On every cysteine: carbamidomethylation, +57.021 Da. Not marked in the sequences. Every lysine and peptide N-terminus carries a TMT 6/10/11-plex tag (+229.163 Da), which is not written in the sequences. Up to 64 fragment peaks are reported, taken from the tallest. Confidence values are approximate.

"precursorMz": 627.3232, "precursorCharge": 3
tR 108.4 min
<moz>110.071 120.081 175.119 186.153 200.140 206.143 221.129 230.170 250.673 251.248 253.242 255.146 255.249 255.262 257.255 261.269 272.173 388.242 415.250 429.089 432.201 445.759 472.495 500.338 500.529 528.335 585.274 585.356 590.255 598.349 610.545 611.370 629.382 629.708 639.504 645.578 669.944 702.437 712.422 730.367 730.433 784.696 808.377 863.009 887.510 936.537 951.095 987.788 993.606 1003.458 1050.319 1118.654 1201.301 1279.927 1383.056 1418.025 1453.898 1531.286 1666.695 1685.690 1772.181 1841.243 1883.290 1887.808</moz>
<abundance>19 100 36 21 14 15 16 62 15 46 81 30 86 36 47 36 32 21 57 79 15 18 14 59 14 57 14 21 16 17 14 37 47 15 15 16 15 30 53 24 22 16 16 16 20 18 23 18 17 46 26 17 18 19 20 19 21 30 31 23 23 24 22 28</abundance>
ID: AGGITTFSGEANLCPR [near certain]
Chemical formula: C77[13C]4H131N22[15N]O26S | Precursor mass error: +0.9 ppm | Intensity explained: 37% | Cleavages seen: 9 of 15 | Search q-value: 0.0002 | Residues whose order the peaks leave open: A1-G3, S8-E10, A11-L13
Annotated peaks: [(120.081, "Imm-F"), (230.170, "whole tag"), (500.338, "a4"), (415.250, "b3"), (528.335, "b4"), (712.422, "b6-H2O"), (629.382, "b5"), (1003.458, "y9"), (611.370, "b5-H2O"), (175.119, "y1"), (272.173, "y2"), (255.146, "y2-NH3"), (702.437, "a6"), (730.367, "y6"), (730.433, "b6"), (432.201, "y3")]

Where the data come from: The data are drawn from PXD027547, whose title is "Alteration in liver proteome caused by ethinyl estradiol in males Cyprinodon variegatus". Organism(s): Cyprinodon variegatus. Recorded for this sample: run type: fraction series; material: liver; sex: male; TMT mix: 5 ethinyl estradiol 100 ng/L pools and 5 solvent control (DMSO) pools; time: 7 days exposure. Peptides were generated by digestion with trypsin. The instrument was LTQ Orbitrap Elite.